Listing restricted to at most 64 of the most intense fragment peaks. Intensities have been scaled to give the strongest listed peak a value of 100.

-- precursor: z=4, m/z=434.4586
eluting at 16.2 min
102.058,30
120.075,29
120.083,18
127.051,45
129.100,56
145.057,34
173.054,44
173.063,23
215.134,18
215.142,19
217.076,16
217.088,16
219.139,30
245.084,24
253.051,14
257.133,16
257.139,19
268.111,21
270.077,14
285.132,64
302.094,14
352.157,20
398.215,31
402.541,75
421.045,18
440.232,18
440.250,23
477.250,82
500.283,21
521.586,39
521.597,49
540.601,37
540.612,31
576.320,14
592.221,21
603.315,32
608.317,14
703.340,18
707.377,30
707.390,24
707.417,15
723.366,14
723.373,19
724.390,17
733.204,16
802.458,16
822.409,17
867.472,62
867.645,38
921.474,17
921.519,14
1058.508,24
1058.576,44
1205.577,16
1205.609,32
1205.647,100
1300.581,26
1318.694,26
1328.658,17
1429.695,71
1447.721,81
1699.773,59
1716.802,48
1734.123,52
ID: DGDEIFHVDMAKKET 99%
Elemental formula: C74H115N19O27S | Calculated mass: 1733.7931 Da | Precursor mass error: +7.0 ppm | Bonds covered: 10 of 14 | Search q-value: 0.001 | Protein match: HLA class II histocompatibility antigen, DR alpha chain (HLA-DRA, P01903) | Protein positions: 52-66 | Taxon: Homo sapiens | Precursor neutral mass: 1733.805 Da | Residues whose order the peaks leave open: A11-T15
Explained peaks: 102.06 is y1-H2O, 120.08 is immonium F, 145.06 is a2, 173.05 is b2, 270.08 is b3-H2O, 302.09 is GDE internal, 352.16 is HVD internal, 398.22 is IFH internal, 402.54 is y10^3, 440.23 is y11^3, 521.59 is y13^3, 540.60 is y14^3, 576.32 is y5, 603.32 is y10^2, 707.38 is y6, 724.39 is y12^2, 822.41 is y7, 921.47 is y8, 1058.51 is y9, 1205.61 is y10, 1318.69 is y11, 1429.70 is y12-H2O, 1447.72 is y12

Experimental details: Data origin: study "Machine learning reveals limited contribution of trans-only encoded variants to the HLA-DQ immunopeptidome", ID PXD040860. The sample was prepared from Homo sapiens. Sample conditions: run type: fraction series; strain: IHW09075; material: HLA-homozygous B lymphoblastoid cells; medium: RPMI with 15% fetal bovine serum and sodium pyruvate; extract: HLA-DQ-bound peptides (SPVL3 antibody affinity eluate); fraction: RP-HPLC fraction 19. The workflow contained no protease digestion step. The instrument used was TripleTOF 5600.